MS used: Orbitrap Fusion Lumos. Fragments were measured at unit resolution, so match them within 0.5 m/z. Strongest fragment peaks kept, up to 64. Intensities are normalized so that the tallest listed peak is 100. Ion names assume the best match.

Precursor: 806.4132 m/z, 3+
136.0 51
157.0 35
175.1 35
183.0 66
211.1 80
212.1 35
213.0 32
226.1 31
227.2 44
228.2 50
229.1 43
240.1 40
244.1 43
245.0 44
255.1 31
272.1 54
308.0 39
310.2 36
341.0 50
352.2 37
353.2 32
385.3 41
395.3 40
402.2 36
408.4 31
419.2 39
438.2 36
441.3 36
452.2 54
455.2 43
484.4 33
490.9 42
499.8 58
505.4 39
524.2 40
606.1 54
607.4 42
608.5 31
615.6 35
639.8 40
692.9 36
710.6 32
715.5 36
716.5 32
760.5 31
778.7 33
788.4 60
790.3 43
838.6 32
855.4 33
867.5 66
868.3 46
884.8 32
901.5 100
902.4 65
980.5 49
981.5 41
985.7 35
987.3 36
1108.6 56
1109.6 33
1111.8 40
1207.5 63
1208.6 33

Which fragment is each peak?
175.1 -> y1+ +R; 272.1 -> y2+ +P; 419.2 -> y3+ +F; 607.4 -> y5+ +MG; 867.5 -> y7+ +ME; 980.5 -> y8+ +L; 1108.6 -> y9+ +Q; 710.6 -> y12++ +IVV; 452.2 -> b3+ +RQS(ph); 788.4 -> b7+; 901.5 -> b8+ +L; 499.8 -> b9++ +P; 606.1 -> b11++ +IV; 868.3 -> y7+ isotope; 902.4 -> b8+ isotope; 1109.6 -> y9+ isotope

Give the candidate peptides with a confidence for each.
RQS(ph)PAPALPIVVQLMEMGFPR
Confidence: 99%